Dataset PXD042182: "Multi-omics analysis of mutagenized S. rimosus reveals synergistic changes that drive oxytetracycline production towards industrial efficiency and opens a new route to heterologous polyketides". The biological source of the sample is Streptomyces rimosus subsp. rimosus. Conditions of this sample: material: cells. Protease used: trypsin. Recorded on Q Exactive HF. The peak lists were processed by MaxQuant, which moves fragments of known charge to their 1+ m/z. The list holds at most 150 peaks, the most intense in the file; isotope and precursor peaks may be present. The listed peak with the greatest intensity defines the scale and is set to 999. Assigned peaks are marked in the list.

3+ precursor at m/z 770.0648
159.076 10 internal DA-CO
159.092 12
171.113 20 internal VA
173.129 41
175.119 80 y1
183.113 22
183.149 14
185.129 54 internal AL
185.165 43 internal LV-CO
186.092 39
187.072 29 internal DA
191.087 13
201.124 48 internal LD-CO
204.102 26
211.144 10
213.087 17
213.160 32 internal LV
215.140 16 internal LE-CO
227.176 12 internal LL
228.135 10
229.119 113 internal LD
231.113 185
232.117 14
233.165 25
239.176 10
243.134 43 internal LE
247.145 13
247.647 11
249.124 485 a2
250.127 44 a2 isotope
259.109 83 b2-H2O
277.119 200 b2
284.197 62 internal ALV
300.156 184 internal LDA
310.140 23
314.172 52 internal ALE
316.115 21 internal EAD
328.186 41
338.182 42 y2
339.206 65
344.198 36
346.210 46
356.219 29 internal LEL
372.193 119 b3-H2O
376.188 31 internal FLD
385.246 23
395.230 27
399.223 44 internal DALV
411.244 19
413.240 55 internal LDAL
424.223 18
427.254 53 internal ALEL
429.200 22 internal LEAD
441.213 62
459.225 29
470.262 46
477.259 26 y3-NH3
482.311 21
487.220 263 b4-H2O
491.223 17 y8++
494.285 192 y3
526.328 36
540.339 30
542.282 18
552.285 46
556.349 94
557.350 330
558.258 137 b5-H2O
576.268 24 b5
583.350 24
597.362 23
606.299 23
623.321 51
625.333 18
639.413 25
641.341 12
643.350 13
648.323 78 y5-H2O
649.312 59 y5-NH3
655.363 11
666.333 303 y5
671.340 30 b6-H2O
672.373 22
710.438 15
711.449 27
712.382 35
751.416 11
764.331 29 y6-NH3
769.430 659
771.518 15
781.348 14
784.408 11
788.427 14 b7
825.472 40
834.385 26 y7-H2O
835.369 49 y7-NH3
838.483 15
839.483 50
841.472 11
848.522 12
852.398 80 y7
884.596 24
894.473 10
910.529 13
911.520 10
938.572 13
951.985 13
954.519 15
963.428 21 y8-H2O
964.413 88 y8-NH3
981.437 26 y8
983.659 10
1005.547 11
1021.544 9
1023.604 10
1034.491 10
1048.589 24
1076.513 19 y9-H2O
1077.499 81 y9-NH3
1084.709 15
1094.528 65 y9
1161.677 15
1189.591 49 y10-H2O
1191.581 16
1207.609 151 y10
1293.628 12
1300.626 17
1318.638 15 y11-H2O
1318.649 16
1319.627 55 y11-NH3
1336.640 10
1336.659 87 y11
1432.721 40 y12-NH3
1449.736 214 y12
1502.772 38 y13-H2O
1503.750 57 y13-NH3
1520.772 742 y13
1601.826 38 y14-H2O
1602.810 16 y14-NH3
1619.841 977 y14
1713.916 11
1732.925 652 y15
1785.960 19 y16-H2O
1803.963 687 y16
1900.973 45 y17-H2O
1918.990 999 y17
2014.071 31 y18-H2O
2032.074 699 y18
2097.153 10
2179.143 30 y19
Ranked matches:
#1 EFLDALVALELLEADGDRYR | 99%
Calculated mass: 2307.1747 Da | Explained intensity: 76% | Bond coverage: 17 of 19 | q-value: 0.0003 | Protein: Demethylspheroidene O-methyltransferase (crtF1, A0ABY3YU44) | Residues: 63-82 | Species: Streptomyces rimosus